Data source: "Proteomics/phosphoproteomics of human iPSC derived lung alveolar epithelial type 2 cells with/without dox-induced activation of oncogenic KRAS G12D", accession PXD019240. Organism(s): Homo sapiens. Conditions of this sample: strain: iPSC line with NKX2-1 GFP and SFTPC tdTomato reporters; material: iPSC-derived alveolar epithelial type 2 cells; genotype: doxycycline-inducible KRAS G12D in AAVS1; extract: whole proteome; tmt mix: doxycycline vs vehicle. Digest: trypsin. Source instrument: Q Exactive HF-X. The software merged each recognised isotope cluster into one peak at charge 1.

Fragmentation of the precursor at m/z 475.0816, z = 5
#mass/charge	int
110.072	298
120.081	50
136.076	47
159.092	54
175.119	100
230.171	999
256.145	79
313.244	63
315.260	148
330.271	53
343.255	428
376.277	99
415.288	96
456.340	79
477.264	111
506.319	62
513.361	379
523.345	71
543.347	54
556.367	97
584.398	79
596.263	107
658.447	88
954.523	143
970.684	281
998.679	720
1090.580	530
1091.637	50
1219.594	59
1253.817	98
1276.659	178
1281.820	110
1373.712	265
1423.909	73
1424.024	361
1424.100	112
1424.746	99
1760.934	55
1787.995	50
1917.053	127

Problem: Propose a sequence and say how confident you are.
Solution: [+229.1629]-IIGAGK[+229.1629]PWHK[+229.1629]NC[+57.0215]FR, 99%

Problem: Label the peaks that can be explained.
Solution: 110.072 -> immonium H, 120.081 -> immonium F, 159.092 -> immonium W, 175.119 -> y1, 230.171 -> intact tag, 315.260 -> a1, 343.255 -> b1, 415.288 -> int(GK[+229.1629]), 456.340 -> b2, 477.264 -> y5²⁺, 513.361 -> b3, 543.347 -> int(GAGK[+229.1629]), 584.398 -> b4, 596.263 -> y4, 970.684 -> a6, 998.679 -> b6, 1090.580 -> y6, 1253.817 -> a8, 1276.659 -> y7, 1281.820 -> b8, 1373.712 -> y8, 1787.995 -> y10